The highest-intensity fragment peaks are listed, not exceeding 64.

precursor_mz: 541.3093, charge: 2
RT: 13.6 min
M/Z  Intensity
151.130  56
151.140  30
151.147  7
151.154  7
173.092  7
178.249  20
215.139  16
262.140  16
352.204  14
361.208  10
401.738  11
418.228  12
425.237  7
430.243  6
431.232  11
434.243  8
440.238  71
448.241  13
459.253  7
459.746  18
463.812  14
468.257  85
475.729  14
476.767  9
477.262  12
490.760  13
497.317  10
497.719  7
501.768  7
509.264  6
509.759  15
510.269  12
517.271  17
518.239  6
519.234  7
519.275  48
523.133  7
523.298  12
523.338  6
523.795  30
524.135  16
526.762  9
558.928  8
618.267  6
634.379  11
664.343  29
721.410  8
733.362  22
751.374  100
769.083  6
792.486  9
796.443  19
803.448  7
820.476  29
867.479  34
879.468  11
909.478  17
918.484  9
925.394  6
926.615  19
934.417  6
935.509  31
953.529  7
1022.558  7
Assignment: RILNHSVDK (tentative); RIINHSVDK (doubtful)
The I/L forms fit the peaks equally well.
Measured neutral mass: 1080.604 Da
Interpreted peaks for the first candidate: 262.140 y2, 361.208 y3, 448.241 y4, 497.317 b4, 634.379 b5, 721.410 b6, 820.476 b7, 935.509 b8, 468.257 b8++, 352.204 b6-H2O++, 803.448 b7-NH3, 401.738 b7-H2O++, 918.484 b8-NH3, 459.253 b8-H2O++, 459.746 b8-NH3++, 792.486 a7

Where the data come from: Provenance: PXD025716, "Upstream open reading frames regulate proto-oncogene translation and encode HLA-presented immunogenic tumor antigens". The sample was sourced from Homo sapiens. Sample conditions: material: CD34-enriched hematopoietic progenitor cells from mobilized blood; clinical group: benign (no hematological malignancy); extract: HLA class I peptides (W6/32 immunoaffinity); method: nano-LC-MS/MS, Orbitrap Fusion Lumos, CID, positive. Peptides analyzed as is, no protease digest. Fragmentation used: CID.